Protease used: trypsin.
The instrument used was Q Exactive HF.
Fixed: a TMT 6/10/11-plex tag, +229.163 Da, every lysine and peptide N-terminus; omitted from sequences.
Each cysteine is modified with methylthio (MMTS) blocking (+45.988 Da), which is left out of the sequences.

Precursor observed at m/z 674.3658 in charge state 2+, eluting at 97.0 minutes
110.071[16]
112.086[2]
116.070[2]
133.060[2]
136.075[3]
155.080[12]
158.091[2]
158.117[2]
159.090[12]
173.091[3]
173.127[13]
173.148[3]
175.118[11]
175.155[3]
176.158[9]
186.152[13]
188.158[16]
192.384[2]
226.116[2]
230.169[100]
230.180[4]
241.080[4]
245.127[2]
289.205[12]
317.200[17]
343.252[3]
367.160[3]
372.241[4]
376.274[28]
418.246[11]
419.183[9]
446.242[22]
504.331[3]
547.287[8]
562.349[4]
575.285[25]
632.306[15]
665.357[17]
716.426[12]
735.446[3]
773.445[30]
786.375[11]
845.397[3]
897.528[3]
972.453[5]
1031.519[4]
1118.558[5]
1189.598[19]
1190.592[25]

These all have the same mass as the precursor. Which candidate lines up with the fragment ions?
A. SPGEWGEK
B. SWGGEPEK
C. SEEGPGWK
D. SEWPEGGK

Candidate C, SEEGPGWK.

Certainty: 99%
Assignments: [(230.169, "cleaved tag"), (773.445, "y5"), (376.274, "y1"), (575.285, "b3"), (446.242, "b2"), (317.200, "b1"), (665.357, "precursor-H2O^2+"), (632.306, "b4"), (155.080, "int. GP"), (716.426, "y4"), (159.090, "imm W"), (289.205, "a1"), (418.246, "a2"), (786.375, "b6"), (547.287, "a3"), (972.453, "b7"), (562.349, "y2"), (1031.519, "y7")]